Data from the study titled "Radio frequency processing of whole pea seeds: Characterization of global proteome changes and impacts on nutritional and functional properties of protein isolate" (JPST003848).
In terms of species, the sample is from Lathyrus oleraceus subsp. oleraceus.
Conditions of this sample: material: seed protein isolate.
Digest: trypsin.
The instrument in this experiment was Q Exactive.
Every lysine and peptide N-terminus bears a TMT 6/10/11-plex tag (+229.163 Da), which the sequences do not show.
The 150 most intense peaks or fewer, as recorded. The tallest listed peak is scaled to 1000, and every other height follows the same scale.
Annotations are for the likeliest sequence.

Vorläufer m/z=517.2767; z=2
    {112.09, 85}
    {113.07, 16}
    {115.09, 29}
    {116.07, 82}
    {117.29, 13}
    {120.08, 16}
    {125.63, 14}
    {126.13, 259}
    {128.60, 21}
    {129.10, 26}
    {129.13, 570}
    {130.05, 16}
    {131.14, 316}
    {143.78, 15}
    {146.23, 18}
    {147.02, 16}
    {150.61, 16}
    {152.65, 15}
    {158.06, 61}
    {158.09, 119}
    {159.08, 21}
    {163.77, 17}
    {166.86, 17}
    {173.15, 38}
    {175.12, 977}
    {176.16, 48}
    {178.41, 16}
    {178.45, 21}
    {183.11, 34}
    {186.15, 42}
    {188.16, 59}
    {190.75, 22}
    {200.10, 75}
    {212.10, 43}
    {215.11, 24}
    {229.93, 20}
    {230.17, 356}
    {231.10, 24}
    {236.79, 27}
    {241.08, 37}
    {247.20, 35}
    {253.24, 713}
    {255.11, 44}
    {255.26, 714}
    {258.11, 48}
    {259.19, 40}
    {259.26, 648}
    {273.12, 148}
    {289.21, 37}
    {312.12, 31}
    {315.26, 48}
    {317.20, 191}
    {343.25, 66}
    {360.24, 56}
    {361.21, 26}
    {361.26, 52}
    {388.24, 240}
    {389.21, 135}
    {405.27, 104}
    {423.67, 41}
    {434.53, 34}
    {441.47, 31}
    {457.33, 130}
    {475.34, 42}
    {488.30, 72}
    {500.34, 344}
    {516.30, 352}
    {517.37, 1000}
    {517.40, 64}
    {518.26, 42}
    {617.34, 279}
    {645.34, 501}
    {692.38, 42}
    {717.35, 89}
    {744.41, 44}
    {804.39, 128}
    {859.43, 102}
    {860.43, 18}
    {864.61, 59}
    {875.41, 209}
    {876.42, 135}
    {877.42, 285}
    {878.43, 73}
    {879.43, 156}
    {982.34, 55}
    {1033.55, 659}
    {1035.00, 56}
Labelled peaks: Imm-R-17 112.09, tag reporter 126.13, tag reporter 129.13, tag reporter 131.14, y1-17 158.09, y1 175.12, tag ion 230.17, y2-17 273.12, a1 289.21, b1 317.20, a2 360.24, b2 388.24, y3 389.21, a3 488.30, a4 617.34, b4 645.34, y6 717.35, b5 744.41, b6 859.43, b6 isotope 860.43, prec 1033.55
Proposed peptide: SAQEVDR
Est. probability: 90%
Elemental formula: C39[13C]4H73N12[15N]O16
Calculated mass: 1032.5403 Da
Mass error: -1.4 ppm
Cleavages seen: 5 of 6
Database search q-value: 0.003
Specificity: one end was not made by the enzyme
Residues the ladder does not order: Q3-E4